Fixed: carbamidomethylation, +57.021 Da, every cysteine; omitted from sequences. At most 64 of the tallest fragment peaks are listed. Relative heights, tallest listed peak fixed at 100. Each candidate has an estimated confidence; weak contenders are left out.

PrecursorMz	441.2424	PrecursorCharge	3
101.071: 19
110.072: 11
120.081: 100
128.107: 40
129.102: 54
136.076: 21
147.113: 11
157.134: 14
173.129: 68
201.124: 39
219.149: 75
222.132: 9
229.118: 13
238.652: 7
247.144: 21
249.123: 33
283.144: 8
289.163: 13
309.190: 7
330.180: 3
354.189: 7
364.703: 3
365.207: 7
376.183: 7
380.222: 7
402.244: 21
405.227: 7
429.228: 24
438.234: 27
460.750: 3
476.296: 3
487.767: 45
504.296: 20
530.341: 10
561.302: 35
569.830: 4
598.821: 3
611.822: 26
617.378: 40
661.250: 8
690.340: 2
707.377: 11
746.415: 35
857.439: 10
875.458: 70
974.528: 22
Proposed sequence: VTFVEESKINR
ID confidence: 99%
Other candidates: none found
Chemical formula: C58H96N16O19
Theoretical neutral mass: 1320.7038 Da
Precursor mass error: +1.2 ppm
Peak identities: {"Imm-F": 120.08, "int FV-CO": 219.15, "y7": 875.46, "a2": 173.13, "y8(2+)": 487.77, "y5": 617.38, "b2": 201.12, "y6": 746.42, "y9(2+)": 561.30, "int TF": 249.12, "y7(2+)": 438.23, "y10(2+)": 611.82, "y7-H2O(2+)": 429.23, "y8": 974.53, "int FV": 247.14, "y3": 402.24, "int VE": 229.12, "y2": 289.16, "y7-H2O": 857.44, "y4": 530.34, "y5(2+)": 309.19, "y6-H2O(2+)": 364.70, "b3-H2O": 330.18}

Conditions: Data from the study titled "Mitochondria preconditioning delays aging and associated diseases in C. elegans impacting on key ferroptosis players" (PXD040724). Sample: Caenorhabditis elegans. Experimental condition: material: whole worms; extract: tryptic digest of worm lysate. The sample was digested using trypsin. The instrument in this experiment was Q Exactive.